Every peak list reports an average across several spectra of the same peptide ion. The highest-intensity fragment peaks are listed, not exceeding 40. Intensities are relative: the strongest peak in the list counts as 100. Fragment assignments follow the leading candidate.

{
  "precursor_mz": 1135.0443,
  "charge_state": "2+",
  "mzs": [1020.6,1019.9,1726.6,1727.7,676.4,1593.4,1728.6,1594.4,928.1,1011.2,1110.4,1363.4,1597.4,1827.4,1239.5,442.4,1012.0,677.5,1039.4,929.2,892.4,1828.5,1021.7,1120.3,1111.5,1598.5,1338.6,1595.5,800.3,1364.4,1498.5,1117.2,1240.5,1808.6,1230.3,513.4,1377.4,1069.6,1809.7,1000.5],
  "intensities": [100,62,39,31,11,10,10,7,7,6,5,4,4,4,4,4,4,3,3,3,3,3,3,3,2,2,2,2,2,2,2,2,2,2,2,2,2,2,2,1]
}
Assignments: 1019.9: y18++, 1726.6: y15, 1727.7: y15 isotope, 676.4: y6, 1593.4: b14, 1594.4: b14 isotope, 928.1: y16++, 1110.4: y10, 1239.5: y11, 442.4: y4, 677.5: y6 isotope, 1039.4: y9, 892.4: y8, 1111.5: y10 isotope, 1338.6: y12, 1498.5: y13, 1240.5: y11 isotope, 1377.4: b12
Likeliest peptide: MVPSKPMC[+57.0215]VEAFTDYAPLGR
How sure: 0.99
Calculated mass: 2268.0741 Da
Matched intensity: 55%
Cleavages seen: 11 of 19
Residues the ladder does not order: M1-V2, P3-S4, P6-M7, T13-D14, Y15-A16, P17-R20

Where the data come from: This sample is of Schizosaccharomyces pombe origin. MS/MS fragmentation: CID. MS2 resolution: low (0.5 m/z tolerance).